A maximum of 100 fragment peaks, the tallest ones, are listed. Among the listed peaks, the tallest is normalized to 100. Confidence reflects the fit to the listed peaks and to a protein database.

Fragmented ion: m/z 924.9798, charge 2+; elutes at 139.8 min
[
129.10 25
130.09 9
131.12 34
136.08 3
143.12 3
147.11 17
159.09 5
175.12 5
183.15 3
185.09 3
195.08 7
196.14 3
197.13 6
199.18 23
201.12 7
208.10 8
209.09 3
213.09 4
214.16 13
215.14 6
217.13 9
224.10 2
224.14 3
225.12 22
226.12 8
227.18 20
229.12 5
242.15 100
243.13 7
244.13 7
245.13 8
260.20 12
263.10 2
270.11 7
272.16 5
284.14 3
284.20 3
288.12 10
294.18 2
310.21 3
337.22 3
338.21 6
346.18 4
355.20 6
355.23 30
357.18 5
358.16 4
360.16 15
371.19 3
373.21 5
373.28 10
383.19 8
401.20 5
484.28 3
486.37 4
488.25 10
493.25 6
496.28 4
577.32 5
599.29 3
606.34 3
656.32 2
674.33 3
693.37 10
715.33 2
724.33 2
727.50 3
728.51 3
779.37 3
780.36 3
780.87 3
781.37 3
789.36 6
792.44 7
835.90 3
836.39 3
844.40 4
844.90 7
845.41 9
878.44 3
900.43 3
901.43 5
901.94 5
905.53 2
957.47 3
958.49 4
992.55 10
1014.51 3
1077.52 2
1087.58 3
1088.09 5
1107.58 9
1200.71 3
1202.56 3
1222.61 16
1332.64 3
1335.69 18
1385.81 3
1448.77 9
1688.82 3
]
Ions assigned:
m/z 175.12: y1+ +R
m/z 346.18: y3+ +GN
m/z 493.25: y4+ +F
m/z 606.34: y5+ +L
m/z 693.37: y6+ +S
m/z 792.44: y7+ +V
m/z 905.53: y8+ +L
m/z 992.55: y9+ +S
m/z 1107.58: y10+ +D
m/z 1222.61: y11+ +D
m/z 1335.69: y12+ +L
m/z 1448.77: y13+ +L
m/z 288.12: b3+ +ETG
m/z 401.20: b4+ +L
m/z 213.09: b2-H2O+
m/z 270.11: b3-H2O+
m/z 383.19: b4-H2O+
m/z 496.28: b5-H2O+
m/z 373.21: a4+
Peptide matches:
* ETGLLLDDSLVSLFGNR (very strong)
Elemental formula: C81H133N21O28 | Calculated mass: 1847.9629 Da | Mass error: -9.6 ppm | Explained intensity: 19% | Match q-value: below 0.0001 | Source protein: Peroxiredoxin-5 (A0ABI7YRC6) | Residues: 106-122 | Species: Felis catus | Order taken from the database: E1-G3, G15-N16
Likely also present: LQLLEPFDKWDGKDLEDLQILIK, charge 3, m/z 923.84; its peaks: y1+ 147.11, b2+ 242.15, y2+ 260.20, b3+ 355.23, y3+ 373.28, y4+ 486.37, y6+ 727.50

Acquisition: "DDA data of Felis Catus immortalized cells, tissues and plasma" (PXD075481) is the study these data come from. The biological source of the sample is Felis catus. Recorded for this sample: material: brain tissue; health: healthy. Cleavage enzyme: trypsin. Instrument: Q Exactive HF; fragmentation: HCD.